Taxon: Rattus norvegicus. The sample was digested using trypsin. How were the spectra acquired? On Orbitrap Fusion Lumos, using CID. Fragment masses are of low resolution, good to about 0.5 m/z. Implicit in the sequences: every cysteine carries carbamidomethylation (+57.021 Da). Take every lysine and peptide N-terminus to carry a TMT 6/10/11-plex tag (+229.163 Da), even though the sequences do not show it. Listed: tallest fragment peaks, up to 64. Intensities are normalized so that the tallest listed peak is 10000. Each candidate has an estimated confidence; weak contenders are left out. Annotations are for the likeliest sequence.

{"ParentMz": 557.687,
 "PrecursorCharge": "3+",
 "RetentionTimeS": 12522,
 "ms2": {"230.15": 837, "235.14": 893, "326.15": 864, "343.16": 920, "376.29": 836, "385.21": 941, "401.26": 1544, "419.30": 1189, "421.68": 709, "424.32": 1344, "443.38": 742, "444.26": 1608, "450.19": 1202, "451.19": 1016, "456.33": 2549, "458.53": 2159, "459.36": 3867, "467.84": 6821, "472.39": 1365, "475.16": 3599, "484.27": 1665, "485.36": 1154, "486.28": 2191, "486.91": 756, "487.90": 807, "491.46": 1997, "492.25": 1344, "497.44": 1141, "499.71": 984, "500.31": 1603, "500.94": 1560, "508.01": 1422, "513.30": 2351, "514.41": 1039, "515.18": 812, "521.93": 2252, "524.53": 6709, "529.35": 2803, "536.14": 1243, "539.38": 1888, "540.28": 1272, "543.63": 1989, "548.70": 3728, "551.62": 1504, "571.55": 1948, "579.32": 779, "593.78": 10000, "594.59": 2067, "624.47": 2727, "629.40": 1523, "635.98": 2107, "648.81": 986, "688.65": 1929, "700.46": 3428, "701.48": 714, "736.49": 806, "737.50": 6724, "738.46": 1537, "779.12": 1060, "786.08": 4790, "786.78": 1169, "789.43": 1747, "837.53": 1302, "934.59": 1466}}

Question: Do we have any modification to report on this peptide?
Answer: No modifications to list.

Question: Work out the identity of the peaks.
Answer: 401.26 [y3+ +LLR]; 629.40 [y5+ +ID]; 700.46 [y6+ +A]; 837.53 [y7+ +H]; 419.30 [y7++]; 934.59 [y8+ +P]; 467.84 [y8++]; 524.53 [y9++ +L]; 343.16 [b1+ +I]; 456.33 [b2+ +L]; 624.47 [b4+ +PA]; 737.50 [b5+ +L]; 486.28 [b7++ +PH]; 521.93 [b8++ +A]; 635.98 [b10++ +ID]; 701.48 [y6+ isotope]; 738.46 [b5+ isotope]

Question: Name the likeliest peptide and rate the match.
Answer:
1) ILPALPHAIDLLR	secure

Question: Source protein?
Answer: Gephyrin (Gphn, Q03555), residues 171 to 183.

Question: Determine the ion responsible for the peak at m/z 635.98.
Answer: For m/z 635.98, the assignment is b10++: the first 10 residues (ILPALPHAID), charge 2+.

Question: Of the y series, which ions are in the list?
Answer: y3, y5, y6, y7, y8 and y9.